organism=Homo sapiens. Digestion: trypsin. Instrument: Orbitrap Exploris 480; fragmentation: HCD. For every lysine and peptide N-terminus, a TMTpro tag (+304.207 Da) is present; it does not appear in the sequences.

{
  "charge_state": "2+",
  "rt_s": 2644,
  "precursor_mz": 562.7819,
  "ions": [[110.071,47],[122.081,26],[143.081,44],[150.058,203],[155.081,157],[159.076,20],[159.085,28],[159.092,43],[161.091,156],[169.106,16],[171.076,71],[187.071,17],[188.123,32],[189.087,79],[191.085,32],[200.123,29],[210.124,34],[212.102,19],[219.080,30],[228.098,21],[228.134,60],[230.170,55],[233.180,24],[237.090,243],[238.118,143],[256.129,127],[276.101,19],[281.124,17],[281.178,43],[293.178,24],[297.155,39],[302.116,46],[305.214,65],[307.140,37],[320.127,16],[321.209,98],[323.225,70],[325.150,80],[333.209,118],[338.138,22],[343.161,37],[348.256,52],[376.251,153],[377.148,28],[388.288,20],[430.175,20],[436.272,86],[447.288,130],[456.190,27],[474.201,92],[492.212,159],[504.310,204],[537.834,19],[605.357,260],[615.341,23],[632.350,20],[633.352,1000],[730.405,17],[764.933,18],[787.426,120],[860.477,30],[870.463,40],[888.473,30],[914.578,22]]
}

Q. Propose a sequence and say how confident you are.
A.
* AAGEPGTSM [99%]

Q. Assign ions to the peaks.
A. 150.06 y1, 155.08 int PG, 159.08 int GT, 161.09 int TS-CO, 171.08 int TS-H2O, 187.07 int GE, 189.09 int TS, 219.08 y2-H2O, 237.09 y2, 238.12 int PGT-H2O, 256.13 int PGT, 305.21 whole tag, 320.13 y3-H2O, 338.14 y3, 343.16 int PGTS, 348.26 a1, 376.25 b1, 377.15 y4-H2O, 447.29 b2, 474.20 y5-H2O, 492.21 y5, 504.31 b3, 605.36 a4, 615.34 b4-H2O, 633.35 b4, 730.41 b5, 787.43 b6, 860.48 a7, 870.46 b7-H2O, 888.47 b7

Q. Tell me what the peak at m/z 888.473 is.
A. m/z 888.473 = b7; the first 7 residues (AAGEPGT), charge 1+.

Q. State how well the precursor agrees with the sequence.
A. m/z (calc) = 562.7825; error = -1.0 ppm.

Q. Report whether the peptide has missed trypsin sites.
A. Missed cleavages: none.

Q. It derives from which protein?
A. E3 ubiquitin-protein ligase BRE1A (RNF20, Q5VTR2), residues 9 to 17.